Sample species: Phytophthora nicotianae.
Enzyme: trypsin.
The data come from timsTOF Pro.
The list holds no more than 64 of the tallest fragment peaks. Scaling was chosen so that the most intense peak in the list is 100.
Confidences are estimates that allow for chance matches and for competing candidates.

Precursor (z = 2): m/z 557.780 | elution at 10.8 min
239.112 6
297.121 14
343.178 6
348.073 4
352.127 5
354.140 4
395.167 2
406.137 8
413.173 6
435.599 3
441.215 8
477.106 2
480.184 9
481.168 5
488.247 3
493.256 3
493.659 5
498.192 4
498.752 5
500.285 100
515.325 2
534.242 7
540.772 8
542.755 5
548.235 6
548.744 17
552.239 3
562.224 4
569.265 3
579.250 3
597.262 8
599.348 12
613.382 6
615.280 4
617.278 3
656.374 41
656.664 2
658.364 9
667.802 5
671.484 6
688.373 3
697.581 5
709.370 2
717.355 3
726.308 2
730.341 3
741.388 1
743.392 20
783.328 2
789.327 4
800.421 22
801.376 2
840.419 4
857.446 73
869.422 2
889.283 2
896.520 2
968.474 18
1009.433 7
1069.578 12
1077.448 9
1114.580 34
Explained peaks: 297.121 [b3-18]; 354.140 [b4-18]; 493.256 [y10(2+)]; 498.192 [b6-18]; 500.285 [y4]; 597.262 [b7-18]; 599.348 [y5]; 615.280 [b7]; 656.374 [y6]; 743.392 [y7]; 800.421 [y8]; 840.419 [y9-17]; 857.446 [y9]; 968.474 [y10-17]
Best hit: EQGGSGVPLDR
ID confidence: firm
PTMs: none | Chemical formula: C45H75N15O18 | Explained intensity: 56% | Cleavages seen: 7 of 10